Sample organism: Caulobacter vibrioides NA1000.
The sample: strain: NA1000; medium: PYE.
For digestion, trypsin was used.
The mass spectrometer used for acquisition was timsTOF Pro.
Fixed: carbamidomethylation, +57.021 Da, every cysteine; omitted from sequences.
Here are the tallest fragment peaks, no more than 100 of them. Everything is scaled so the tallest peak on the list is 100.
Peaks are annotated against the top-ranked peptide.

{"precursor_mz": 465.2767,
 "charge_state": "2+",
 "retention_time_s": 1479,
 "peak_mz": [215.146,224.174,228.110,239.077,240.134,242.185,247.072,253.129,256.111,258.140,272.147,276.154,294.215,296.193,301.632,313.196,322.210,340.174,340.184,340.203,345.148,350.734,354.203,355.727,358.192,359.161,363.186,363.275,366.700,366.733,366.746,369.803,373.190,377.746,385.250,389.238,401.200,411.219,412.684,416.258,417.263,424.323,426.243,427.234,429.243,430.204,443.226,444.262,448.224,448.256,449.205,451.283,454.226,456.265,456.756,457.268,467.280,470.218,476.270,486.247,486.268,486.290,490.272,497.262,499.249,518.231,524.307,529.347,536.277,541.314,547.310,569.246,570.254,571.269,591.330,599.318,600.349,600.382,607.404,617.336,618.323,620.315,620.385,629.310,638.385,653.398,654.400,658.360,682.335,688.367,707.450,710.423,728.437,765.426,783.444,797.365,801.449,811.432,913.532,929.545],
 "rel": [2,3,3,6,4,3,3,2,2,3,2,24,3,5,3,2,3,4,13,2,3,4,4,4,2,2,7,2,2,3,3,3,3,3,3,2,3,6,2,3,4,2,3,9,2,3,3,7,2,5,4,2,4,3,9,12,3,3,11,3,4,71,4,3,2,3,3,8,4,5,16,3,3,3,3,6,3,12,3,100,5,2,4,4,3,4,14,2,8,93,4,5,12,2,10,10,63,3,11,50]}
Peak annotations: [(276.15, "y2"), (389.24, "y3"), (486.29, "y4"), (617.34, "y5"), (688.37, "y6"), (801.45, "y7"), (242.19, "b2"), (444.26, "b4"), (541.31, "b5"), (654.40, "b6"), (783.44, "b7"), (599.32, "y5-H2O"), (224.17, "b2-H2O"), (296.19, "b3-NH3"), (427.23, "b4-NH3"), (765.43, "b7-H2O"), (929.55, "p"), (340.18, "internal-PLE")]
Proposed sequence: KLAMPLEK 0.99
Mods: none
Monoisotopic mass: 928.5416 Da
Precursor error: -2.9 ppm
Matched intensity: 58%
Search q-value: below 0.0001
Protein's organism: Caulobacter vibrioides
Residues whose order the peaks leave open: none